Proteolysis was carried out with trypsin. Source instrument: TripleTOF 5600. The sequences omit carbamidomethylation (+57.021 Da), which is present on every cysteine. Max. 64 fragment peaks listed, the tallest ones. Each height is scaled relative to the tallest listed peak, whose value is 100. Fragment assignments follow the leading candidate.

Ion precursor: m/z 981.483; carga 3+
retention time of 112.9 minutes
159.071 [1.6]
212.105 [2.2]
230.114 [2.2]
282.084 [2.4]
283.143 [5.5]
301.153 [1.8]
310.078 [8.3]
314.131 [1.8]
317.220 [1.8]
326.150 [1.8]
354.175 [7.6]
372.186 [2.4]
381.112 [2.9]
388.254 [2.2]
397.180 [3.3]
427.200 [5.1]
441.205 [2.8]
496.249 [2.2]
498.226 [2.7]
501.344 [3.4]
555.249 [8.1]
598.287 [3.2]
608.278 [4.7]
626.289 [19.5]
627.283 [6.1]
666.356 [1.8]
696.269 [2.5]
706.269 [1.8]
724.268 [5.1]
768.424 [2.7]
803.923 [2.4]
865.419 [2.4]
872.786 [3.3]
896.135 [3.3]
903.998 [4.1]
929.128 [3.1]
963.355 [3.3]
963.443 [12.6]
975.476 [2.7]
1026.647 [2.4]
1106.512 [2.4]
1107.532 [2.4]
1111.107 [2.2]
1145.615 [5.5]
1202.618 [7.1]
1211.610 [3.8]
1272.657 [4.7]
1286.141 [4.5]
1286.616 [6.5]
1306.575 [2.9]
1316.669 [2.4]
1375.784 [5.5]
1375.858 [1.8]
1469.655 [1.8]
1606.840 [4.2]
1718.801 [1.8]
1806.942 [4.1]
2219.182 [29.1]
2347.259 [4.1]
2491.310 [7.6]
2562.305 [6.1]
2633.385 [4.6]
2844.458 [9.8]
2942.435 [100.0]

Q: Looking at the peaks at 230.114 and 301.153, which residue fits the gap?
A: Gap: 71.039 | Match: alanine (A) | Residue mass: 71.037

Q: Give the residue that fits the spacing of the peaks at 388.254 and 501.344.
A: The residue matching the gap of 113.090 is leucine or isoleucine (L/I), residue mass 113.084.

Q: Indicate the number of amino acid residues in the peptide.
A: 30 amino acid residues.

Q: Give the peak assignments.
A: [(317.220, "y3 +VAK"), (388.254, "y4 +A"), (501.344, "y5 +L"), (1026.647, "y10"), (1375.784, "y13 +PDH"), (768.424, "y14++ +C"), (1606.840, "y15 +A"), (803.923, "y15++"), (903.998, "y17++ +TV"), (2219.182, "y21"), (1145.615, "y22++ +A"), (2347.259, "y23 +G"), (1202.618, "y24++ +G"), (1286.141, "y25++ +S[Phospho]"), (230.114, "b3 +SAA"), (301.153, "b4 +A"), (372.186, "b5 +A"), (724.268, "b9"), (1272.657, "y26-H3PO4++"), (212.105, "b3-H2O"), (283.143, "b4-H2O"), (354.175, "b5-H2O"), (441.205, "b6-H3PO4"), (498.226, "b7-H3PO4"), (555.249, "b8-H3PO4"), (626.289, "b9-H3PO4"), (706.269, "b9-H2O"), (1469.655, "b17-H3PO4"), (696.269, "a9"), (975.476, "precursor-H2O+++"), (2942.435, "precursor"), (310.078, "int. AAS[Phospho]")]

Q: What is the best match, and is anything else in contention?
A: SAAAAS[Phospho]GGAPESVTVACPDHLIIADLAVAK
Estimated probability: 90%
Next best: S[Phospho]AAAASGGAPESVTVACPDHLIIADLAVAK, probability 10%
Positional isomers that this scan does not fully resolve.

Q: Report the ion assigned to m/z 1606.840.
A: Peak m/z 1606.840 -> y15: the last 15 residues (ACPDHLIIADLAVAK), charge 1+.

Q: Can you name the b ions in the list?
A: b3, b4, b5 and b9.

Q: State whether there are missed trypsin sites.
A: No missed sites.

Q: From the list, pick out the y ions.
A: y3, y4, y5, y10, y13, y14, y15, y17, y21, y22, y23, y24 and y25.